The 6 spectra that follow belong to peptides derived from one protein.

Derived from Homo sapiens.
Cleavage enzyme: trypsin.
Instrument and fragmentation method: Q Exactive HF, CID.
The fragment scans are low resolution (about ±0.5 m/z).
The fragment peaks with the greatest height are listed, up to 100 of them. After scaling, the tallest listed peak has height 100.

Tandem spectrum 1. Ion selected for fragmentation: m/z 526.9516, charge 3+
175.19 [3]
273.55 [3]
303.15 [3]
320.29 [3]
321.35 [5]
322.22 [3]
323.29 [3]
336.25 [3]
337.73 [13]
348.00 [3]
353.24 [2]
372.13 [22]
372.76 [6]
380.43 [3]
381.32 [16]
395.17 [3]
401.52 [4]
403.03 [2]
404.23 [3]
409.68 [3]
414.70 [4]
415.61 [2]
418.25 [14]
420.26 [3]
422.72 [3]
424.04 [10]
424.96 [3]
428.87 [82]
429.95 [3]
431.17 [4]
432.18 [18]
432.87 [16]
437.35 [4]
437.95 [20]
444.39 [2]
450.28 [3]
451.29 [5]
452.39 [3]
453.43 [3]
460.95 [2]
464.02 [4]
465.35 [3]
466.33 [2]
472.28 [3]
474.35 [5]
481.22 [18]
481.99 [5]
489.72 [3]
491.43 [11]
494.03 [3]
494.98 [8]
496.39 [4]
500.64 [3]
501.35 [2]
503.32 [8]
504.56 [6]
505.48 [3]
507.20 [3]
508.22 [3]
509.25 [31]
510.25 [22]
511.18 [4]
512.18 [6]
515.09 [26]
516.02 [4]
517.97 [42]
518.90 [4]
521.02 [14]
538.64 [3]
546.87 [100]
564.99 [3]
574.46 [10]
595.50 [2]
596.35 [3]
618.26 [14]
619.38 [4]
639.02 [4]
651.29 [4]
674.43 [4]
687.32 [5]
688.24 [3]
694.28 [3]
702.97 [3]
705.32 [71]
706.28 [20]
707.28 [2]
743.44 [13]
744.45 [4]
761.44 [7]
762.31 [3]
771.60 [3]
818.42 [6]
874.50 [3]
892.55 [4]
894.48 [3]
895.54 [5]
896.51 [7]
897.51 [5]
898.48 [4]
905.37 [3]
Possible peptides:
#1 [TMTpro]-LQQSISDAEQR [0.99]
Fragment assignments:
mz,ion
175.19,y1
303.15,y2
337.73,b3++
381.32,b4++
418.25,b1
428.87,b5-H2O++
432.18,y3
437.95,b5++
481.22,b6++
503.32,y4
521.02,prec-H2O+++
574.46,b8++
618.26,y5
619.38,y5 13C
674.43,b3
705.32,y6
706.28,y6 13C
743.44,b4-H2O
761.44,b4
762.31,b4 13C
818.42,y7
874.50,b5
905.37,y8

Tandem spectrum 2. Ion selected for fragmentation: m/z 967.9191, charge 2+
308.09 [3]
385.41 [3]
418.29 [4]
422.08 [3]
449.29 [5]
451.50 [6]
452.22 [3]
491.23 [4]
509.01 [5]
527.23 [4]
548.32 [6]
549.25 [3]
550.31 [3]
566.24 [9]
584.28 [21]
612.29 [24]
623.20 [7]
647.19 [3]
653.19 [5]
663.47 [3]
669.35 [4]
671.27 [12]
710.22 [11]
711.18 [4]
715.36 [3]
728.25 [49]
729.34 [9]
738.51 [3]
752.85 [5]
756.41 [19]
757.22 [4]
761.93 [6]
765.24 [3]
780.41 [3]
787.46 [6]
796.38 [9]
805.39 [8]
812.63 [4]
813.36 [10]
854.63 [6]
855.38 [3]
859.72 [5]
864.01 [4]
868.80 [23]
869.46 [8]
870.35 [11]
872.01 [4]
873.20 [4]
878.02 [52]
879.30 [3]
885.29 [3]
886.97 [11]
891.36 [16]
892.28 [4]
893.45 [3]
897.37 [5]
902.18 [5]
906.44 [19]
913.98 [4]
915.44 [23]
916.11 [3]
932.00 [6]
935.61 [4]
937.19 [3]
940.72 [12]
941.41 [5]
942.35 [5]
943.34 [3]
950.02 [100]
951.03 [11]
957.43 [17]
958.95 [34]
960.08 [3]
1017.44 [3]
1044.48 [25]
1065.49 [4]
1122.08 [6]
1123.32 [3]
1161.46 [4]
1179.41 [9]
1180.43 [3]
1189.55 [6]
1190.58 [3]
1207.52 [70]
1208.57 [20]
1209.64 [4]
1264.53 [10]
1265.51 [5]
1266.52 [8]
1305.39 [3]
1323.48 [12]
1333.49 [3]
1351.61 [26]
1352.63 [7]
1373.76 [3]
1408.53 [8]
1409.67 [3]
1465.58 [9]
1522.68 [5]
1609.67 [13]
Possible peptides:
#1 [TMTpro]-GSYGSGGSSYGSGGGSYGS [0.99]
Fragment assignments:
mz,ion
308.09,y3-H2O
449.29,b2
452.22,y5-H2O
527.23,y6
566.24,y7-H2O
584.28,a3 or y7
612.29,b3
653.19,y8-H2O
669.35,b4
671.27,y8
710.22,y9-H2O
711.18,y9-H2O 13C
728.25,y9
729.34,y9 13C
756.41,b5
757.22,b5 13C
796.38,b6-NH3
813.36,b6
870.35,b7
891.36,y10
892.28,y10 13C
957.43,b8
958.95,prec-H2O++
1044.48,b9
1065.49,y12
1161.46,y14-H2O
1179.41,y14
1180.43,y14 13C
1189.55,b10-H2O
1190.58,b10-H2O 13C
1207.52,b10
1208.57,b10 13C
1264.53,b11
1265.51,b11 13C
1266.52,y15
1305.39,y16-H2O
1323.48,y16
1333.49,b12-H2O
1351.61,b12
1352.63,b12 13C
1408.53,b13
1409.67,b13 13C
1465.58,b14
1522.68,b15
1609.67,b16

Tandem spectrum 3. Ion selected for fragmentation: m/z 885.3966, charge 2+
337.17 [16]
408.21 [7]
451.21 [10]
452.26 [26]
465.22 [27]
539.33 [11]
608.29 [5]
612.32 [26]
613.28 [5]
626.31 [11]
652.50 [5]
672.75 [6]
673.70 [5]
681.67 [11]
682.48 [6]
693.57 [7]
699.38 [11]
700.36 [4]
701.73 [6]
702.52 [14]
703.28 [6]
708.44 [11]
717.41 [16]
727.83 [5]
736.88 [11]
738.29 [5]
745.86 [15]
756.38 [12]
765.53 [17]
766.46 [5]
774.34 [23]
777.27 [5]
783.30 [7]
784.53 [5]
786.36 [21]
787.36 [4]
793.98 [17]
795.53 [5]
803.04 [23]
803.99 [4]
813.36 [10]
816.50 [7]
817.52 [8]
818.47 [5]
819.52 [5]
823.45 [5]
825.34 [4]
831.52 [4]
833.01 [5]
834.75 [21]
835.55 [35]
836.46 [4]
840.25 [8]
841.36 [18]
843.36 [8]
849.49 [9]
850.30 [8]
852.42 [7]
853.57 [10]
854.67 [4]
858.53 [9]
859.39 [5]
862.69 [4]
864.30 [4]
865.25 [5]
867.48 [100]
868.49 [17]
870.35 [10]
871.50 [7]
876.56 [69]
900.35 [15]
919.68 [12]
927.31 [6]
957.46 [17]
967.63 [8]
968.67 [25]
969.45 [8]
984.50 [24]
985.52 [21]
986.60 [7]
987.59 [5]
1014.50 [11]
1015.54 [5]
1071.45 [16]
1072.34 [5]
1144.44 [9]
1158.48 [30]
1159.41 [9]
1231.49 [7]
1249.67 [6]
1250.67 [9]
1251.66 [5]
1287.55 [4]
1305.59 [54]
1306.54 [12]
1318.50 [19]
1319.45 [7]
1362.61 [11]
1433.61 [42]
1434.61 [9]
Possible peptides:
#1 [TMTpro]-FSSC[Carbamidomethyl]GGGGGSFGAGGGF [0.99]
Fragment assignments:
mz,ion
337.17,y4
408.21,y5
452.26,b1
465.22,y6
539.33,b2
608.29,b3-H2O
612.32,y7
613.28,y7 13C
626.31,b3
699.38,y8
700.36,y8 13C
738.29,y9-H2O
756.38,y9
786.36,b4
787.36,b4 13C
813.36,y10
825.34,b5-H2O
843.36,b5
852.42,y11-H2O
870.35,y11
871.50,y11 13C
876.56,prec-H2O++
900.35,b6
927.31,y12
957.46,b7
984.50,y13
1014.50,b8
1015.54,b8 13C
1071.45,b9
1072.34,b9 13C
1144.44,y14
1158.48,b10
1159.41,b10 13C
1231.49,y15
1287.55,b11-H2O
1305.59,b11
1306.54,b11 13C
1318.50,y16
1319.45,y16 13C
1362.61,b12
1433.61,b13
1434.61,b13 13C

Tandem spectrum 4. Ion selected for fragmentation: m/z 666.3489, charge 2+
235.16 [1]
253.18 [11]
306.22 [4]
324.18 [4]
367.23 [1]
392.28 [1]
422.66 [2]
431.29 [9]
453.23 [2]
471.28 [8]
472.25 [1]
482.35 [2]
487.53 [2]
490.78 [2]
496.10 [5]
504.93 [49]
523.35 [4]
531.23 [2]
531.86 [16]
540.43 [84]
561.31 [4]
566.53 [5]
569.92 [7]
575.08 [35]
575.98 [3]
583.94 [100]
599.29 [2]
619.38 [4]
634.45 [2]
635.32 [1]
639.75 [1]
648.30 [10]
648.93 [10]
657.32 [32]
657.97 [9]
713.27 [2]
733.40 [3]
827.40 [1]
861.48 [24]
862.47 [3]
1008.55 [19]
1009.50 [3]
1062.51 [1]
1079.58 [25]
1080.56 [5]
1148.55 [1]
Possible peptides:
#1 [TMTpro]-SLNNQFASF [0.99]
Fragment assignments:
mz,ion
253.18,y2
306.22,y3-H2O
324.18,y3
392.28,b1
453.23,y4-H2O
471.28,y4
472.25,y4 13C
619.38,b3
657.32,prec-H2O++
713.27,y6
733.40,b4
861.48,b5
862.47,b5 13C
1008.55,b6
1009.50,b6 13C
1079.58,b7
1080.56,b7 13C

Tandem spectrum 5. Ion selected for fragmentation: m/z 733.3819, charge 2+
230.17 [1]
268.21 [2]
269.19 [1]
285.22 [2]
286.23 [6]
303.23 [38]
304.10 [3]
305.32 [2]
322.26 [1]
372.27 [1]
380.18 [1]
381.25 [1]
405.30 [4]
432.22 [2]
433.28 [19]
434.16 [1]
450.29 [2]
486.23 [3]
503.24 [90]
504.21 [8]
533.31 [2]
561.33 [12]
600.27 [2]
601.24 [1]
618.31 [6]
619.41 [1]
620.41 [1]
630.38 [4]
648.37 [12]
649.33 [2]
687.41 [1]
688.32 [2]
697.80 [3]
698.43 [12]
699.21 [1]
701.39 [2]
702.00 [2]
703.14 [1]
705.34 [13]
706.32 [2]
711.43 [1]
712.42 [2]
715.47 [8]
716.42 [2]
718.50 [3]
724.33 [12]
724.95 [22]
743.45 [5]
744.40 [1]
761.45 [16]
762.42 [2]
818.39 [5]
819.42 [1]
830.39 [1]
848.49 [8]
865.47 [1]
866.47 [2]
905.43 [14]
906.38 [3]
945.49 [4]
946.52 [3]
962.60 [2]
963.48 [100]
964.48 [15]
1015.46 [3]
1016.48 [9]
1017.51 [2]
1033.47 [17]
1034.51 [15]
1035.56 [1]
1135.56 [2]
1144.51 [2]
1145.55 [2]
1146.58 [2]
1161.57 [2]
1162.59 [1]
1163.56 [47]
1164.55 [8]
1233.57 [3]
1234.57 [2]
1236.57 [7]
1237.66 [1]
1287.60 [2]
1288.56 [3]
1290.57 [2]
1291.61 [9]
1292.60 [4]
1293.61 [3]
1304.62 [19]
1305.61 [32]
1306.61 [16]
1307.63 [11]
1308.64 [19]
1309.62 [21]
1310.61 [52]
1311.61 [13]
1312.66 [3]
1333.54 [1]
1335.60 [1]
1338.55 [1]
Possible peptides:
#1 [TMTpro]-QQSISDAEQR [0.99]
Fragment assignments:
mz,ion
285.22,y2-H2O
286.23,y2-NH3
303.23,y2
405.30,a1
432.22,y3
433.28,b1
434.16,b1 13C
486.23,y4-NH3
503.24,y4
504.21,y4 13C
533.31,a2
561.33,b2
618.31,y5
619.41,y5 13C
630.38,b3-H2O
648.37,b3
649.33,b3 13C
688.32,y6-NH3
705.34,y6
706.32,y6 13C
724.33,prec-H2O++
743.45,b4-H2O
761.45,b4
762.42,b4 13C
818.39,y7
819.42,y7 13C
848.49,b5
905.43,y8
906.38,y8 13C
945.49,b6-H2O
963.48,b6
964.48,b6 13C
1015.46,y9-H2O
1016.48,b7-H2O or y9-NH3
1033.47,y9
1135.56,a8
1145.55,b8-H2O
1163.56,b8
1164.55,b8 13C
1291.61,b9
1292.60,b9 13C

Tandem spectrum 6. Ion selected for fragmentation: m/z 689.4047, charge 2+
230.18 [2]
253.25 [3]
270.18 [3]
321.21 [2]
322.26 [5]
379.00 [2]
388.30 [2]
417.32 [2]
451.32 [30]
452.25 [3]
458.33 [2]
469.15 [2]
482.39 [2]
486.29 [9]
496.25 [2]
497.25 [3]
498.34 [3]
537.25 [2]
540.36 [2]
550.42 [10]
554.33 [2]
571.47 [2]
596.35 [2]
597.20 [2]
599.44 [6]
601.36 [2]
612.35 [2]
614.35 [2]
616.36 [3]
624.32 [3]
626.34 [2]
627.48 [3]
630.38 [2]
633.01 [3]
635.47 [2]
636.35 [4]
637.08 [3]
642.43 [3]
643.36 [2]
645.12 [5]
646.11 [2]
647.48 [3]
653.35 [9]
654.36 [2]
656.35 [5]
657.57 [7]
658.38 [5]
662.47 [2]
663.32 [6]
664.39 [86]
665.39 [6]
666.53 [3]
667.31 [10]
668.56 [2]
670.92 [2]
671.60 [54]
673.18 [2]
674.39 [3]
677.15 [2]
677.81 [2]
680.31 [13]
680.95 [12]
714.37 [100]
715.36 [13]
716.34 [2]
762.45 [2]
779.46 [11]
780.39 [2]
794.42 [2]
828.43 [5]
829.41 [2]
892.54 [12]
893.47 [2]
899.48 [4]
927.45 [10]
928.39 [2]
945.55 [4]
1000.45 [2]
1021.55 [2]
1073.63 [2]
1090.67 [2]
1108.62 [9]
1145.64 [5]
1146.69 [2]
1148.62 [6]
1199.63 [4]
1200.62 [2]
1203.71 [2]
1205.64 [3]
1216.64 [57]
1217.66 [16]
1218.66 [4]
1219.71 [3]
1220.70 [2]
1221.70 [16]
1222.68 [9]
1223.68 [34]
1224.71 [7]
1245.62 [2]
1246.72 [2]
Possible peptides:
#1 LRSEIDNVK[TMTpro] [0.99]
Fragment assignments:
mz,ion
253.25,b2-NH3
270.18,b2
451.32,y1
452.25,y1 13C
486.29,b4
550.42,y2
599.44,b5
633.01,y8++
647.48,y3-NH3
664.39,y3
665.39,y3 13C
680.31,prec-H2O++
714.37,b6
715.36,b6 13C
779.46,y4
780.39,y4 13C
828.43,b7
829.41,b7 13C
892.54,y5
893.47,y5 13C
899.48,a8
927.45,b8
928.39,b8 13C
1108.62,y7

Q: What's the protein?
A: Keratin, type II cytoskeletal 1 (KRT1, P04264).

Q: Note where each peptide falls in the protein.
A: FSSCGGGGGSFGAGGGF (46-62), SLNNQFASF (186-194), LRSEIDNVK (408-416), LQQSISDAEQR (422-432), QQSISDAEQR (423-432), GSYGSGGSSYGSGGGSYGS (550-568).

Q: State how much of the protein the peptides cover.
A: Out of 644 residues, 65; that is 10%.